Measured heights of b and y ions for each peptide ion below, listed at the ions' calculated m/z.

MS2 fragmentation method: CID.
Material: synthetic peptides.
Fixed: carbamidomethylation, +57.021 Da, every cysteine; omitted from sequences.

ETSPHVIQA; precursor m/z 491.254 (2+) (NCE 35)
218.114 / 248 (y2)
231.098 / 33 (b2)
284.166 / 14 (y5++)
318.130 / 7 (b3)
326.158 / 4 (b6++)
331.198 / 103 (y3)
332.692 / 21 (y6++)
376.208 / 22 (y7++)
415.182 / 21 (b4)
426.732 / 12 (y8++)
430.266 / 25 (y4)
446.730 / 999 (b8++)
552.241 / 13 (b5)
567.325 / 12 (y5)
651.310 / 53 (b6)
664.378 / 40 (y6)
751.410 / 106 (y7)
764.394 / 204 (b7)
852.457 / 3 (y8)
892.452 / 23 (b8)

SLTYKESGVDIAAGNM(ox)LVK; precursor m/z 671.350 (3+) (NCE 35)
201.123 / 11 (b2)
246.181 / 37 (y2)
297.168 / 2 (b5++)
302.171 / 7 (b3)
339.186 / 9 (y6++)
359.265 / 32 (y3)
374.705 / 24 (y7++)
405.206 / 7 (b7++)
410.223 / 39 (y8++)
465.234 / 8 (b4)
483.251 / 16 (b9++)
506.301 / 24 (y4)
524.279 / 20 (y10++)
540.764 / 76 (b10++)
573.813 / 12 (y11++)
593.329 / 35 (b5)
597.306 / 347 (b11++)
602.324 / 23 (y12++)
620.344 / 87 (y5)
632.825 / 526 (b12++)
645.840 / 30 (y13++)
677.365 / 164 (y6)
696.854 / 61 (b14++)
722.372 / 19 (b6)
748.402 / 360 (y7)
774.409 / 10 (y15++)
809.404 / 13 (b7)
819.439 / 209 (y8)
827.393 / 35 (b16++)
855.940 / 15 (y16++)
866.425 / 7 (b8)
883.935 / 192 (b17++)
906.464 / 52 (y17++)
932.523 / 11 (y9)
933.469 / 999 (b18++)
963.006 / 9 (y18++)
965.494 / 56 (b9)
1047.550 / 6 (y10)
1080.521 / 63 (b10)
1193.605 / 22 (b11)
1203.640 / 1 (y12)
1264.642 / 15 (b12)
1335.679 / 2 (b13)
1547.810 / 1 (y15)
1766.863 / 1 (b17)

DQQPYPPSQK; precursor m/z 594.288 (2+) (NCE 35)
244.093 / 182 (b2)
275.171 / 9 (y2)
360.190 / 5 (y6++)
362.203 / 11 (y3)
372.151 / 327 (b3)
408.716 / 4 (y7++)
459.256 / 54 (y4)
469.204 / 14 (b4)
472.745 / 159 (y8++)
536.775 / 19 (y9++)
556.309 / 551 (y5)
632.267 / 233 (b5)
719.372 / 26 (y6)
729.320 / 28 (b6)
816.425 / 999 (y7)
826.373 / 9 (b7)
913.405 / 14 (b8)
944.484 / 114 (y8)
1041.464 / 29 (b9)

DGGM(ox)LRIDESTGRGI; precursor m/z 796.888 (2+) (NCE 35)
230.077 / 2 (b3)
345.224 / 4 (y3)
360.188 / 4 (y7++)
377.113 / 6 (b4)
380.195 / 1 (b7++)
402.246 / 20 (y4)
474.243 / 2 (y9++)
490.197 / 5 (b5)
502.229 / 7 (b9++)
503.294 / 24 (y5)
552.294 / 14 (y10++)
590.326 / 193 (y6)
596.269 / 4 (b11++)
608.836 / 34 (y11++)
624.780 / 3 (b12++)
646.298 / 25 (b6)
682.354 / 8 (y12++)
702.830 / 96 (b13++)
710.864 / 29 (y13++)
719.368 / 653 (y7)
731.341 / 63 (b14++)
739.375 / 999 (y14++)
759.382 / 72 (b7)
834.395 / 69 (y8)
874.409 / 377 (b8)
947.479 / 72 (y9)
1003.451 / 97 (b9)
1090.483 / 17 (b10)
1103.580 / 1 (y10)
1191.531 / 12 (b11)
1216.664 / 1 (y11)
1248.552 / 9 (b12)
1363.700 / 1 (y12)

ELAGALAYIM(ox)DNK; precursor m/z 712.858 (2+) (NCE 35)
243.134 / 37 (b2)
261.156 / 31 (y2)
314.171 / 33 (b3)
371.193 / 23 (b4)
376.183 / 97 (y3)
400.186 / 2 (y6++)
442.230 / 154 (b5)
492.247 / 14 (y8++)
523.218 / 320 (y4)
555.314 / 276 (b6)
556.276 / 81 (y10++)
591.795 / 181 (y11++)
626.351 / 426 (b7)
636.302 / 400 (y5)
648.337 / 16 (y12++)
789.414 / 257 (b8)
799.365 / 940 (y6)
870.403 / 999 (y7)
902.498 / 189 (b9)
983.487 / 650 (y8)
1049.534 / 125 (b10)
1054.524 / 86 (y9)
1111.545 / 176 (y10)
1164.561 / 59 (b11)
1182.582 / 141 (y11)
1278.604 / 38 (b12)
1295.666 / 2 (y12)

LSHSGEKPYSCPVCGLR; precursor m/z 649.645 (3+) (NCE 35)
201.123 / 7 (b2)
213.111 / 8 (b4++)
253.131 / 8 (y4++)
288.203 / 10 (y2)
306.143 / 3 (b6++)
338.182 / 81 (b3)
345.224 / 32 (y3)
351.192 / 86 (y6++)
370.190 / 6 (b7++)
425.214 / 89 (b4)
431.207 / 53 (y7++)
474.723 / 32 (y8++)
482.236 / 33 (b5)
500.248 / 61 (b9++)
505.255 / 113 (y4)
543.764 / 57 (b10++)
556.255 / 36 (y9++)
604.324 / 159 (y5)
604.781 / 159 (y10++)
611.278 / 56 (b6)
623.780 / 244 (b11++)
668.829 / 55 (y11++)
672.306 / 17 (b12++)
701.376 / 486 (y6)
721.840 / 64 (b13++)
733.350 / 32 (y12++)
739.373 / 54 (b7)
761.861 / 475 (y13++)
801.856 / 16 (b14++)
805.377 / 999 (y14++)
830.366 / 31 (b15++)
836.426 / 35 (b8)
861.407 / 110 (y7)
873.906 / 179 (y15++)
886.908 / 64 (b16++)
917.422 / 59 (y16++)
948.439 / 94 (y8)
999.489 / 22 (b9)
1086.521 / 24 (b10)
1111.502 / 14 (y9)
1208.555 / 68 (y10)
1246.552 / 18 (b11)
1522.714 / 1 (y13)
1609.746 / 2 (y14)

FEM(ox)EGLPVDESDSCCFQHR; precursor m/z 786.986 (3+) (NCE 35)
277.118 / 51 (b2)
294.156 / 6 (y4++)
312.178 / 9 (y2)
374.171 / 3 (y5++)
424.154 / 54 (b3)
440.236 / 16 (y3)
497.703 / 32 (y7++)
553.196 / 40 (b4)
555.216 / 8 (y8++)
587.305 / 9 (y4)
598.732 / 26 (y9++)
610.218 / 22 (b5)
663.254 / 34 (y10++)
720.767 / 26 (y11++)
723.302 / 152 (b6)
770.301 / 33 (y12++)
818.828 / 999 (y13++)
820.355 / 80 (b7)
875.370 / 104 (y14++)
903.880 / 375 (y15++)
907.366 / 4 (y6)
919.423 / 12 (b8)
968.402 / 205 (y16++)
994.398 / 25 (y7)
1034.450 / 6 (b9)
1041.919 / 203 (y17++)
1106.441 / 7 (y18++)
1109.425 / 3 (y8)
1163.493 / 10 (b10)
1196.457 / 4 (y9)
1250.525 / 3 (b11)
1325.500 / 14 (y10)
1365.552 / 5 (b12)
1440.527 / 5 (y11)